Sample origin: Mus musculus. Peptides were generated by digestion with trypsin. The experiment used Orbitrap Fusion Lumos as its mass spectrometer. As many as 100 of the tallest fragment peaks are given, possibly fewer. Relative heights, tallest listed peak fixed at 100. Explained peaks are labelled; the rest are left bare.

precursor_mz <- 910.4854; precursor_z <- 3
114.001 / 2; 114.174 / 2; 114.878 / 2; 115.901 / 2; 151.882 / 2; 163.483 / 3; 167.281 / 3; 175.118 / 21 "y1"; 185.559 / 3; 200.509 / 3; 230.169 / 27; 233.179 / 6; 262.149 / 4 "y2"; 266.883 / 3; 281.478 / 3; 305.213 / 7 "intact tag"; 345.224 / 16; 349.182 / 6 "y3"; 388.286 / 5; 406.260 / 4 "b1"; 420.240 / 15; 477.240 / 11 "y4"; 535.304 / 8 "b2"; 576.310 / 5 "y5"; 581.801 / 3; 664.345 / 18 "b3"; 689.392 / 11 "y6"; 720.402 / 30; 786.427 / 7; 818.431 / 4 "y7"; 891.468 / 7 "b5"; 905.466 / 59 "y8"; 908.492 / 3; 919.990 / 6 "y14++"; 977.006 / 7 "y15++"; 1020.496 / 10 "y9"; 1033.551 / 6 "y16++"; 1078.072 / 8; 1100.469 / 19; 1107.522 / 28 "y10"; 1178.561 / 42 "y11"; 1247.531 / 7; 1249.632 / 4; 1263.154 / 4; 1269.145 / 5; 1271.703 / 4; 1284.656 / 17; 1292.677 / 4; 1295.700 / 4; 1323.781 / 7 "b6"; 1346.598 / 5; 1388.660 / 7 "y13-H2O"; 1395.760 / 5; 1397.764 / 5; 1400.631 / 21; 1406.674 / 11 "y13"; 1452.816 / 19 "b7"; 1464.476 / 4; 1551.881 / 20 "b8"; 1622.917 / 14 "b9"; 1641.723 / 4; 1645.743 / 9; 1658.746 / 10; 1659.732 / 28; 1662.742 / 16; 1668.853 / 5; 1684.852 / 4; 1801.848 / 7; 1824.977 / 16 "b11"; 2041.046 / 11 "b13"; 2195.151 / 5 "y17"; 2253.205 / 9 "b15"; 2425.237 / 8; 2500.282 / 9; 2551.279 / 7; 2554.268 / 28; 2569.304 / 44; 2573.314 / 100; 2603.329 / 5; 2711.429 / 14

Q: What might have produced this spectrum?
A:
1. (tmtpro)-TEELNK(tmtpro)EVASN(deam)SELVQSSR, probability 99%